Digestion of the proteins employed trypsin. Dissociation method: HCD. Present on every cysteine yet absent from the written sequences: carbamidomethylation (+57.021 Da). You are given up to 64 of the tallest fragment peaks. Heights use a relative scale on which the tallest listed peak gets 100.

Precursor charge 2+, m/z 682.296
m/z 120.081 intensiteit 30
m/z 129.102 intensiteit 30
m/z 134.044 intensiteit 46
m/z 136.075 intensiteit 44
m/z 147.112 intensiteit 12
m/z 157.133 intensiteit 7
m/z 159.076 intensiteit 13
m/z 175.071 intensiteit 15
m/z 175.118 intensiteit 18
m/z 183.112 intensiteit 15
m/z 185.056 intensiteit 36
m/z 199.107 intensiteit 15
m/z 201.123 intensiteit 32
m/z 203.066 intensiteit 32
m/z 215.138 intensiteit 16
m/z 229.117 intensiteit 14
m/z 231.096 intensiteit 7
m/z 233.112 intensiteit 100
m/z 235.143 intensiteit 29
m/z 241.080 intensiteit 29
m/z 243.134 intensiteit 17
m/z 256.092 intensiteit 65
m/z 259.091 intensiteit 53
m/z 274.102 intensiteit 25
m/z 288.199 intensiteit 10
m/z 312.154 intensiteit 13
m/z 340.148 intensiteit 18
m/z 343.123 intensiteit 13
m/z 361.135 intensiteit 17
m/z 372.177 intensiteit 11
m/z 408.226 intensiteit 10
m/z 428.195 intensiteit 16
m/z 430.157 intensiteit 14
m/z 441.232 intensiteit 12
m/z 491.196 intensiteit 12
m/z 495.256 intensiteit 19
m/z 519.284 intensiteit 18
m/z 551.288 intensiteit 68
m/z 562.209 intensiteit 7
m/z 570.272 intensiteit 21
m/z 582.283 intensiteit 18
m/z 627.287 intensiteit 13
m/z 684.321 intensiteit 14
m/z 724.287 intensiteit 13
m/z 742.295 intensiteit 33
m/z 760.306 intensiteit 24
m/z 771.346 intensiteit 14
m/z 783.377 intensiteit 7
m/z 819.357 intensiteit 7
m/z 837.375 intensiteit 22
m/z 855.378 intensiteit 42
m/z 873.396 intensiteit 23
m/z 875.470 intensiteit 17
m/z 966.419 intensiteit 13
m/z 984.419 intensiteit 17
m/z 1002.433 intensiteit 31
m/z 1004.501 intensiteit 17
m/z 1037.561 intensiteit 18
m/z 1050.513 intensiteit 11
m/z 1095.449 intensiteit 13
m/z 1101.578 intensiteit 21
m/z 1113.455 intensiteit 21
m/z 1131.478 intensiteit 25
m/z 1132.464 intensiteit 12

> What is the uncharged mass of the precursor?
Take the m/z, subtract 1.00728, multiply what remains by 2, and you get 1362.577 Da.

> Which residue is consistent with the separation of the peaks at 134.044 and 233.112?
Delta = 99.068; match: valine (V) (residue mass 99.068).

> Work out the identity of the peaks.
134.044 y1 +D | 233.112 y2 +V | 491.196 y4 +EE | 203.066 b2 +DS | 274.102 b3 +A | 361.135 b4 +S | 562.209 b7 +SGG | 760.306 b9 +PT | 873.396 b10 +I | 1002.433 b11 +E | 1131.478 b12 +E | 185.056 b2-H2O | 256.092 b3-H2O | 343.123 b4-H2O | 430.157 b5-H2O | 742.295 b9-H2O | 855.378 b10-H2O | 984.419 b11-H2O | 1113.455 b12-H2O | 175.071 a2 | 159.076 int. SA | 199.107 int. PT | 201.123 int. EV-CO | 215.138 int. TI | 229.117 int. EV | 231.096 int. EE-CO | 241.080 int. EE-H2O | 243.134 int. IE | 259.091 int. EE | 372.177 int. IEE | 441.232 int. PTIE | 570.272 int. PTIEE

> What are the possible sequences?
DSASSGGPTIEEVD, firm, 99%